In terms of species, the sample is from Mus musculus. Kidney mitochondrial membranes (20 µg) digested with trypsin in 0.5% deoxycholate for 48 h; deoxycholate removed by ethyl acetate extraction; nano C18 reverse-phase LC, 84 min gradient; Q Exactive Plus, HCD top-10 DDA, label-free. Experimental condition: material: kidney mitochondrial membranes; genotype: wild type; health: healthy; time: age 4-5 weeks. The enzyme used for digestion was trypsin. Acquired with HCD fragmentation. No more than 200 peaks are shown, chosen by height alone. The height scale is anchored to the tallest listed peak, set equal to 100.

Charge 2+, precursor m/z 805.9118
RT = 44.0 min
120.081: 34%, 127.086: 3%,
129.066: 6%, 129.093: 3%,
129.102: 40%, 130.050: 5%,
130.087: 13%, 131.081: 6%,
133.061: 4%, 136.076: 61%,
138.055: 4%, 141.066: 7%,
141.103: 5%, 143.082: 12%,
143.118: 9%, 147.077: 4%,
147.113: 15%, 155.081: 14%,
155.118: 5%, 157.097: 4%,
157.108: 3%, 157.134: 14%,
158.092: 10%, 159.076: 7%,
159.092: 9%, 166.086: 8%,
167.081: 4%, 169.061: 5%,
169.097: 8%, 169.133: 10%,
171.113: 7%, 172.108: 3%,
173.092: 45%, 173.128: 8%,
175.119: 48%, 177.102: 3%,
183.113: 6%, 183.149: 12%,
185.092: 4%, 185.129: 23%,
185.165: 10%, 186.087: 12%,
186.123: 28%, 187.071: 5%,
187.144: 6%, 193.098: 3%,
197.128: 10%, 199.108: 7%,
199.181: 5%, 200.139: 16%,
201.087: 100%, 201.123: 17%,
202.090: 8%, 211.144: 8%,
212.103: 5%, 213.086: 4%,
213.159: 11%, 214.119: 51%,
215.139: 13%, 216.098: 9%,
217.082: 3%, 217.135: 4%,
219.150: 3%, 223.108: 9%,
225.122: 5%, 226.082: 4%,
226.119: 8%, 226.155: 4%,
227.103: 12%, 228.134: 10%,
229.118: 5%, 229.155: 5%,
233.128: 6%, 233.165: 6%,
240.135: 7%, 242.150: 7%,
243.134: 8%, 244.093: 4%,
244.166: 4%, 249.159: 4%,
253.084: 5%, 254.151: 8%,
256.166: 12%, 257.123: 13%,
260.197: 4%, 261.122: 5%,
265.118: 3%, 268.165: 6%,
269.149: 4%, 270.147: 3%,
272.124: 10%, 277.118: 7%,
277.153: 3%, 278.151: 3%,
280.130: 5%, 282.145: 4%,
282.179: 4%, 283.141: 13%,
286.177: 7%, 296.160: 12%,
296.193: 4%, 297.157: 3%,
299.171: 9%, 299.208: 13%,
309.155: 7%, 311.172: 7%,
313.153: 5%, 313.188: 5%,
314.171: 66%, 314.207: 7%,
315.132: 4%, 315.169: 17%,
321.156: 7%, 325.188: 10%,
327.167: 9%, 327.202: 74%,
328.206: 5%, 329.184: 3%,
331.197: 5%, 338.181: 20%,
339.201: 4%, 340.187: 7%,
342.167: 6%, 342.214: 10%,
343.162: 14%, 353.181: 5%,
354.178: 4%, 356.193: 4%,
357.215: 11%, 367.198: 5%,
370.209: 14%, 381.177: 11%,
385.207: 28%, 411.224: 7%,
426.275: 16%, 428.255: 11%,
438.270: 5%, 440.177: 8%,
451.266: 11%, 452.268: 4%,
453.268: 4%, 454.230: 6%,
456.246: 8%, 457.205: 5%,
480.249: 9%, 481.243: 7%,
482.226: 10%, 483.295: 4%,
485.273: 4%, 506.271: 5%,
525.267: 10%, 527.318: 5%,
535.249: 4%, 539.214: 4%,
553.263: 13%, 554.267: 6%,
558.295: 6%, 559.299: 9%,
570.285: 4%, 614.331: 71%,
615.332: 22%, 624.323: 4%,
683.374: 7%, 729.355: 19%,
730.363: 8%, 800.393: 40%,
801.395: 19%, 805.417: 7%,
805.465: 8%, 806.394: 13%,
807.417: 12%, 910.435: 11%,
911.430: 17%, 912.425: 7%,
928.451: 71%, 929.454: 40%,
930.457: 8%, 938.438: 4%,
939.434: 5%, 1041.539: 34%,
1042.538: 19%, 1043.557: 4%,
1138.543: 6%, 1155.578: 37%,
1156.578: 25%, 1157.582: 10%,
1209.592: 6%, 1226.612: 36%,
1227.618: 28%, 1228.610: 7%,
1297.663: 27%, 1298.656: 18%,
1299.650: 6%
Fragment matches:
175.12,y1
338.18,y2
451.27,y3
614.33,y4
729.36,y5
800.39,y6
928.45,y7
1041.54,y8
1155.58,y9
1226.61,y10
1297.66,y11
201.09,b2
314.17,b3
385.21,b4
456.25,b5
570.29,b6
683.37,b7
157.11,y1-H2O
158.09,y1-NH3
321.16,y2-NH3
910.44,y7-H2O
911.43,y7-NH3
1138.54,y9-NH3
1209.59,y10-NH3
296.16,b3-H2O
367.20,b4-H2O
553.26,b6-NH3
173.09,a2
286.18,a3
357.22,a4
143.08,internal AA
157.13,internal IA-CO
159.08,internal AD-CO
185.13,internal IA
186.09,internal AN
187.07,internal AD
200.14,internal NI-CO
215.14,internal EI-CO
225.12,internal EI-H2O
228.13,internal NI
242.15,internal IQ
243.13,internal EI
249.16,internal YL-CO
256.17,internal IAA
257.12,internal AAN
277.15,internal YL
299.17,internal ANI
313.19,internal IQA
315.13,internal QAD
356.19,internal NIQ
370.21,internal IAAN
136.08,immonium Y
202.09,b2 M+1
452.27,y3 M+1
554.27,b6-NH3 M+1
615.33,y4 M+1
730.36,y5 M+1
801.40,y6 M+1
912.43,y7-NH3 M+1
929.45,y7 M+1
930.46,y7 M+2
1042.54,y8 M+1
1156.58,y9 M+1
1157.58,y9 M+2
1227.62,y10 M+1
1298.66,y11 M+1
1299.65,y11 M+2
Putative IDs: {"AEIAANIQADYLYR": 0.99}
PTMs: none
Chemical formula: C72H111N19O23
Calculated mass: 1609.8100 Da
Precursor mass error: -0.6 ppm
Intensity explained: 55%
From protein: NADH dehydrogenase [ubiquinone] iron-sulfur protein 8, mitochondrial (Ndufs8, Q8K3J1)
Position in protein: 199-212
Taxon: Mus musculus
Specificity: one end was not made by the enzyme
Residues the ladder does not order: A1-E2